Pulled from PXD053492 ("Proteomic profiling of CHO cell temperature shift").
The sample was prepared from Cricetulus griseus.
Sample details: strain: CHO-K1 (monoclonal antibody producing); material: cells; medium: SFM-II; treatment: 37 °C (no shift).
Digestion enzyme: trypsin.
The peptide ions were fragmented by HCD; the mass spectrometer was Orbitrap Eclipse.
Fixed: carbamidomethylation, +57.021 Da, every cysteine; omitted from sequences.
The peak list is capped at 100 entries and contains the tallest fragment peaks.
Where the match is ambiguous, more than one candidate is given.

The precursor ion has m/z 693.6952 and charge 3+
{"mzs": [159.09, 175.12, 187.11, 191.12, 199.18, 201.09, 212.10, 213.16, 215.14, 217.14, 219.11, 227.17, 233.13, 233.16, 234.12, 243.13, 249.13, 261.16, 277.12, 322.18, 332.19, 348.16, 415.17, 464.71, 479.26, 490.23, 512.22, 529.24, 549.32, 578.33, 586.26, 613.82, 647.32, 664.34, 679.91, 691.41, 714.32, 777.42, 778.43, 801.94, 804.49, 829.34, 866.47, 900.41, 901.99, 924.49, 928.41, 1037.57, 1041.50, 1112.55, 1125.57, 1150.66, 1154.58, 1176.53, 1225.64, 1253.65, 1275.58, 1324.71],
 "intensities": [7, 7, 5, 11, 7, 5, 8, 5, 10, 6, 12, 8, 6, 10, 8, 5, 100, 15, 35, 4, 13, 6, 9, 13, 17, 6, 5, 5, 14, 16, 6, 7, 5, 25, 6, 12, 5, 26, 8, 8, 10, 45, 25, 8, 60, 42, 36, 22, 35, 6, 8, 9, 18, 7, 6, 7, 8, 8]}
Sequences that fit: {"M(diox)LAEDELRDAVLLVFANK": 0.85}
Mods: dioxidation on M1
Calculated monoisotopic mass: 2078.0718 Da
Precursor mass error: -3.9 ppm
Bonds covered: 11 of 17
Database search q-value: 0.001
Observed mass: 2078.064 Da
Order not fixed by the main ion series: M1-L2, D5-E6, L7-A10, N17-K18
Peak labels: y2 at 261.16, y3 at 332.19, y4 at 479.26, y5 at 578.33, y6 at 691.41, y7 at 804.49, y12^2 at 679.91, y14^2 at 801.94, y15^2 at 866.47, y16^2 at 901.99, b2 at 277.12, b3 at 348.16, b10 at 1176.53, b11 at 1275.58, a2 at 249.13